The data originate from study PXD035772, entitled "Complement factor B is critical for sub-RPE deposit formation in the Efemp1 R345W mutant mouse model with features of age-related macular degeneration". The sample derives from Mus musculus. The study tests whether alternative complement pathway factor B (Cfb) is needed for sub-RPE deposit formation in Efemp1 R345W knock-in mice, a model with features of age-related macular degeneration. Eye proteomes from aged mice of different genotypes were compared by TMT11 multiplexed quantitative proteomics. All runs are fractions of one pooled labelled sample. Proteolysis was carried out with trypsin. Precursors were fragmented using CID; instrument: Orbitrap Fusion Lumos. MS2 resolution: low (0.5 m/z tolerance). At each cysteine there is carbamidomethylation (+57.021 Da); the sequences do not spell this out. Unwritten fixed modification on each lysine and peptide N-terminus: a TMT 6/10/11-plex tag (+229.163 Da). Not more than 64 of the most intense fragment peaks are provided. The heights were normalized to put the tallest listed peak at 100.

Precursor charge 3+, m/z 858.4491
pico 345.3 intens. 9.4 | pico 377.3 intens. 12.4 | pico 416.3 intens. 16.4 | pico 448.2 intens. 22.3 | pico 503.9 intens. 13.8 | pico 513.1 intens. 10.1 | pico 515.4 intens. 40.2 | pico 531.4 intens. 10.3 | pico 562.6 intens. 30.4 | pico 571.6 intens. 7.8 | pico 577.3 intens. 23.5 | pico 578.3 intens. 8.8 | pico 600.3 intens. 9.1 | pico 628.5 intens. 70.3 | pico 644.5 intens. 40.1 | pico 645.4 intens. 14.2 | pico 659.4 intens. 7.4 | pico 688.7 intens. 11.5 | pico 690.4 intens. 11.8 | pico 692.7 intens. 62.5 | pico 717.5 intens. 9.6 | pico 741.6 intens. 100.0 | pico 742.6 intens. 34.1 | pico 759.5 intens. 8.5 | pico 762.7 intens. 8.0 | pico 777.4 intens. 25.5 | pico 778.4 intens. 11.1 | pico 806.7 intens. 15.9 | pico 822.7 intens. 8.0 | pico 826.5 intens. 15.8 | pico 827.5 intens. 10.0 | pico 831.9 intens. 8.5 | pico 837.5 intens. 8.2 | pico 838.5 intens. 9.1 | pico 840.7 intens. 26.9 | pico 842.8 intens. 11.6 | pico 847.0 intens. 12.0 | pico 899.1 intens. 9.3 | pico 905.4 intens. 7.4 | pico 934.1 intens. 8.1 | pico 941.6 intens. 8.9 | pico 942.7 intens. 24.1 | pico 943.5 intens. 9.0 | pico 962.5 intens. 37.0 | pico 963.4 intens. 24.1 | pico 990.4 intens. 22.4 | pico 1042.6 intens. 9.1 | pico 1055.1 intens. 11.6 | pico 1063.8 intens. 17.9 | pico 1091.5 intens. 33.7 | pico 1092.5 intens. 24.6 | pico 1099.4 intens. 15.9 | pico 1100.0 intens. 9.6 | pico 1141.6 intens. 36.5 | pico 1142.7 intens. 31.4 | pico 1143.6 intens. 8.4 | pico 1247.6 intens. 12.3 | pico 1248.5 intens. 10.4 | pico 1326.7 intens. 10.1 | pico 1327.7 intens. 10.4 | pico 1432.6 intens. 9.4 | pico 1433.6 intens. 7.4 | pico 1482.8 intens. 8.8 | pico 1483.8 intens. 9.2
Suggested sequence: VSDLPLSTVGQGVEGQSLEASDR, 0.99
PTMs: only the fixed ones
Molecular formula: C105[13C]4H182N29[15N]O41
Calculated monoisotopic mass: 2572.3183 Da
Mass error: +2.8 ppm
Matched intensity: 62%
Backbone bonds with an ion: 17 of 22
Neutral mass: 2572.325 Da
Order not fixed by the main ion series: V1-S2, P5-S7, S21-R23
Explained peaks:
ion	m/z
b5 or b13²⁺	741.6
b12²⁺	692.7
b4	644.5
y9	962.5
b9	1141.6
y10	1091.5
y7	777.4
y10 M+1	1092.5
b17²⁺	942.7
y9 M+1	963.4
y5	577.3
y4	448.2
b19²⁺	1063.8
b2	416.3
b20²⁺	1099.4
b14²⁺	806.7
b4 M+1	645.4
y3	377.3
y12	1247.6
y6	690.4
y13²⁺	688.7
y7 M+1	778.4
b11 M+1	1327.7
y12 M+1	1248.5
b3	531.4
b11	1326.7
y14	1432.6
b16²⁺	899.1
b13 M+1	1483.8
b8	1042.6
b7	941.6
b13	1482.8
y5 M+1	578.3
y7-H2O	759.5
b9²⁺	571.6
y14 M+1	1433.6
y8	905.4